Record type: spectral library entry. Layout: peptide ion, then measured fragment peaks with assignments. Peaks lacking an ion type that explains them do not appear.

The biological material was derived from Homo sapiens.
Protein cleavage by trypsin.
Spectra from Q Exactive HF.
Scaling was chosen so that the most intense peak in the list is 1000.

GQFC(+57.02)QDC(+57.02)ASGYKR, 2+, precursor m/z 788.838
120.081|174 (imm. F)
133.044|98 (imm. C(cam))
158.093|47 (a2)
169.061|287 (b2-NH3)
175.120|388 (y1)
186.088|1000 (b2)
280.112|51 (FC(+57.02)-CO internal)
289.098|68 (C(+57.02)Q internal)
303.215|120 (y2)
308.107|169 (FC(+57.02) internal)
315.147|19 (b3-H2O)
316.130|35 (b3-NH3)
333.157|224 (b3)
404.125|84 (C(+57.02)QD internal)
421.207|16 (y7++)
436.167|46 (QFC(+57.02) internal)
465.194|25 (a4)
466.278|40 (y3)
476.161|33 (b4-NH3)
493.188|54 (b4)
523.301|185 (y4)
533.741|41 (y9-H2O++)
534.245|52 (y9-H2O++ isotope)
542.749|41 (y9++)
551.194|60 (FC(+57.02)QD internal)
593.309|21 (y5-NH3)
604.225|21 (b5-NH3)
610.333|293 (y5)
613.758|31 (y10-H2O++)
614.250|54 (y10-NH3++)
622.763|285 (y10++)
681.370|235 (y6)
687.290|15 (y11-H2O++)
687.783|46 (y11-NH3++)
696.298|402 (y11++)
719.249|15 (b6-NH3)
736.277|28 (b6)
751.322|44 (y12-H2O++)
751.818|67 (y12-NH3++)
779.829|36 (p-H2O++)
780.327|125 (p-NH3++)
823.390|14 (y7-H2O)
824.370|39 (y7-NH3)
841.402|581 (y7)
938.420|35 (y8-H2O)
939.402|47 (y8-NH3)
956.429|741 (y8)
1066.482|60 (y9-H2O)
1067.464|182 (y9-NH3)
1084.488|671 (y9)
1226.517|20 (y10-H2O)
1227.498|96 (y10-NH3)
1244.519|656 (y10)
1374.561|47 (y11-NH3)
1391.590|474 (y11)
Confidence in the match: 0.99